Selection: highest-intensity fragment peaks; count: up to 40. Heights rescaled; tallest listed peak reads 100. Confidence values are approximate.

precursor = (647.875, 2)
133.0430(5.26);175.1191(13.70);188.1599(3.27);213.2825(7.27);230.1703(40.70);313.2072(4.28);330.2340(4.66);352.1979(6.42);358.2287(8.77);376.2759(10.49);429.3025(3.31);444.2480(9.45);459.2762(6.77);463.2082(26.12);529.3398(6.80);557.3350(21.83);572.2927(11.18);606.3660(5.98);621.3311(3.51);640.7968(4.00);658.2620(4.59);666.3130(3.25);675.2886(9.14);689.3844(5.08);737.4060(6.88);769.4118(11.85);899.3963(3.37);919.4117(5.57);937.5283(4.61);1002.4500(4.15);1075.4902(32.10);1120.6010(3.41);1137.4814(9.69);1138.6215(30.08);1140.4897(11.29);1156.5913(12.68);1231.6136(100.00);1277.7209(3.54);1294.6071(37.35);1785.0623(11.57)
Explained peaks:
376.2759 y(1) +K[TMT6plex]
606.3660 y(3) +TE
737.4060 y(4) +M
937.5283 y(6) +TV
358.2287 b(1) +[TMT6plex]-Q
459.2762 b(2) +T
689.3844 b(4) +VM
330.2340 a(1)
230.1703 whole tag
Candidate: [TMT6plex]-QTVMTEK[TMT6plex]
Reliability: 0.90
Formula: C50[13C]8H101N11[15N]2O17S; Monoisotopic mass: 1293.7368 Da; Share of listed intensity explained: 18%; Neutral mass: 1293.735 Da; Stretches of unproven order: T5-E6

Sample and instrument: Species sampled: Homo sapiens. The sample: material: esophageal biopsy; multiplexed: Barrett's esophagus, paired adjacent normal and non-Barrett's control biopsies. Peptides were produced with trypsin as the protease. The experiment used Q Exactive HF-X as its mass spectrometer. Processing: isotope clusters collapsed and converted to charge 1; other peaks left as measured.